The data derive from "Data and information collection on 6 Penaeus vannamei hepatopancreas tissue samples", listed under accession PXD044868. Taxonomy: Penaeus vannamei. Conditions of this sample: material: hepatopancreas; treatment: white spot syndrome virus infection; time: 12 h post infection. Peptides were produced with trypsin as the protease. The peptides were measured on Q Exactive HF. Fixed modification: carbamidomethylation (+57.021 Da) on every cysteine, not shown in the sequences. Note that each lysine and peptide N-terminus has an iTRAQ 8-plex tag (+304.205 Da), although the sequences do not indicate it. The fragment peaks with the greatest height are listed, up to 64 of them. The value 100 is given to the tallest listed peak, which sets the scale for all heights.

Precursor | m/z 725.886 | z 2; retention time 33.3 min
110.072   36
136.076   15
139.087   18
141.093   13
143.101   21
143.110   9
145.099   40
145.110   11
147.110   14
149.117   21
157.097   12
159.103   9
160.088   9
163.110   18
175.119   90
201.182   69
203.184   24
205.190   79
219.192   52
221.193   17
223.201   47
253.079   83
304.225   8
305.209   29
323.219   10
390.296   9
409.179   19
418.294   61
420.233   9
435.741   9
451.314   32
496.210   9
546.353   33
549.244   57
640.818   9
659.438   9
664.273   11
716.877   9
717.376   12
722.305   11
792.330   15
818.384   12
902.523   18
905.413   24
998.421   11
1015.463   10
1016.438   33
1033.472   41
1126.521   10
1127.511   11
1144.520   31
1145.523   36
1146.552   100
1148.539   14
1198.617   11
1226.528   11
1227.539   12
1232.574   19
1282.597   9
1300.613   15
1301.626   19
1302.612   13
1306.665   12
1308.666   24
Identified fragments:
175.119 → y1
418.294 → b1
546.353 → b2
549.244 → y4
659.438 → b3
664.273 → y5
716.877 → precursor-H2O²⁺
717.376 → precursor-NH3²⁺
792.330 → y6
902.523 → b5
905.413 → y7
1015.463 → y8-H2O
1016.438 → y8-NH3
1033.472 → y8
Plausible peptides:
1. LQLQDQMDR (firm)
PTMs: only the fixed ones | Share of listed intensity explained: 27% | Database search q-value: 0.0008 | Neutral mass: 1449.757 Da | Stretches of unproven order: Q6-D8